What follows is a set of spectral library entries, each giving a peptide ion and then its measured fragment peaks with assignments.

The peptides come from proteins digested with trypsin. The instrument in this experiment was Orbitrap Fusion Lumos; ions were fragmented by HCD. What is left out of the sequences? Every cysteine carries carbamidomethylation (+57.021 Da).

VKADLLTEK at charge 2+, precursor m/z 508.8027
* 104.052,80
* 129.102,999 <y1-H2O+>
* 130.086,65 <y1-NH3+>
* 136.075,176
* 147.112,129 <y1+>
* 178.211,61
* 201.122,37
* 228.170,75 <b2+>
* 251.101,57
* 253.092,36
* 258.144,40 <y2-H2O+>
* 262.139,118
* 314.181,23
* 362.707,76
* 368.117,22
* 377.165,53
* 377.201,62 <y3+>
* 386.213,55 <y7-H2O++>
* 449.691,53
* 450.753,40 <y8-NH3++>
* 459.267,357 <y8++>
* 485.281,28
* 491.287,27
* 500.286,22 <p-NH3++>
* 556.318,25
* 603.369,90 <y5+>
* 607.218,84
* 625.311,21
* 637.241,17
* 718.394,58 <y6+>
* 724.407,47
* 771.420,19 <y7-H2O+>
* 789.432,547 <y7+>
* 869.432,20
* 917.525,49 <y8+>
How sure: 0.99

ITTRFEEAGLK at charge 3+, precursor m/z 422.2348
* 129.102,251 <y1-H2O+>
* 130.086,204 <y1-NH3+>
* 142.122,114
* 147.112,338 <y1+>
* 187.143,173 <a2+>
* 199.179,102
* 215.138,66 <b2+>
* 227.174,27
* 241.128,33
* 244.165,37
* 260.196,57 <y2+>
* 301.186,29
* 317.217,79 <y3+>
* 337.061,26
* 359.203,27 <internal TTR>
* 387.216,27
* 388.254,177 <y4+>
* 402.233,54
* 403.235,55
* 412.743,46
* 525.781,355 <y9++>
* 554.292,94
* 576.304,999 <y10++>
* 601.346,45 <b5-H2O+>
* 615.344,39
* 616.347,112
* 635.311,50
* 663.305,44
* 729.427,35
* 764.357,109
* 791.365,118
* 793.403,42 <y7+>
* 835.392,66
* 876.454,57
* 892.413,255
* 904.449,61
* 977.500,136 <a9+>
* 987.486,22 <b9-H2O+>
* 988.494,23 <b9-H2O+ 13C>
* 1005.497,145 <b9+>
* 1023.509,33
* 1216.806,17
How sure: 0.99

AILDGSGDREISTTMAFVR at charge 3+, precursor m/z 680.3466
* 157.133,578 <a2+>
* 175.118,42 <y1+>
* 185.128,298 <b2+>
* 188.356,37
* 195.941,35
* 205.100,36
* 214.118,74
* 235.046,33
* 241.495,37
* 283.418,34
* 309.853,37
* 416.499,37
* 444.539,38
* 473.767,37
* 492.290,120 <y4+>
* 623.328,95 <y5+>
* 655.846,114 <y11++>
* 699.854,50
* 713.353,55 <y12++>
* 724.376,60 <y6+>
* 741.869,79 <y13++>
* 742.371,106 <y13++ 13C>
* 785.389,138 <y14++>
* 813.896,672 <y15++>
* 871.409,719 <y16++>
* 912.454,118 <y8+>
* 918.940,146 <y17-H2O++>
* 927.950,999 <y17++>
* 1896.551,46
How sure: 0.99